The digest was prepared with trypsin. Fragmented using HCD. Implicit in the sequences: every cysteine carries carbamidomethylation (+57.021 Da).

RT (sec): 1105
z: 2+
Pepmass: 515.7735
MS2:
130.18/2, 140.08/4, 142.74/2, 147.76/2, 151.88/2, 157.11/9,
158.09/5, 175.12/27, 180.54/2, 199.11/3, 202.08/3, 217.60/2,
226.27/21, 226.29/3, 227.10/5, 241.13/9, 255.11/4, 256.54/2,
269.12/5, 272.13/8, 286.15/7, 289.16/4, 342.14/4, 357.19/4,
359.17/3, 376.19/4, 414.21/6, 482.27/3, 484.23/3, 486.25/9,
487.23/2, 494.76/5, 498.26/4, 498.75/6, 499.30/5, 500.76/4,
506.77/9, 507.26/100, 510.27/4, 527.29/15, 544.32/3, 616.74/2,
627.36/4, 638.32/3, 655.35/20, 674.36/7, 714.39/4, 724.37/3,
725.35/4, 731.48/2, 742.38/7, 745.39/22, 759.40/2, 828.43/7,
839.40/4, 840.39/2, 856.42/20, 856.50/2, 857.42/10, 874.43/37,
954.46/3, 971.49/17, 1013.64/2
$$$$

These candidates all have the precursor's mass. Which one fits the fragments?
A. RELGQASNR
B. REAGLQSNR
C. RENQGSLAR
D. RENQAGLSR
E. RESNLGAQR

It's B: REAGLQSNR.

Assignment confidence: 99%
Peak labels:
157.11 → y1-H2O+
158.09 → y1-NH3+
175.12 → y1+
202.08 → int. SN
269.12 → b2-NH3+
272.13 → y2-NH3+
286.15 → b2+
289.16 → y2+
357.19 → b3+
359.17 → y3-NH3+
376.19 → y3+
414.21 → b4+
487.23 → y4-NH3+
499.30 → a5+
506.77 → precursor-H2O++
507.26 → precursor-NH3++
510.27 → b5-NH3+
527.29 → b5+
627.36 → a6+
638.32 → b6-NH3+
655.35 → b6+
674.36 → y6+
714.39 → a7+
724.37 → b7-H2O+
725.35 → b7-NH3+
742.38 → b7+
745.39 → y7+
828.43 → a8+
839.40 → b8-NH3+
856.42 → b8+
857.42 → y8-NH3+
874.43 → y8+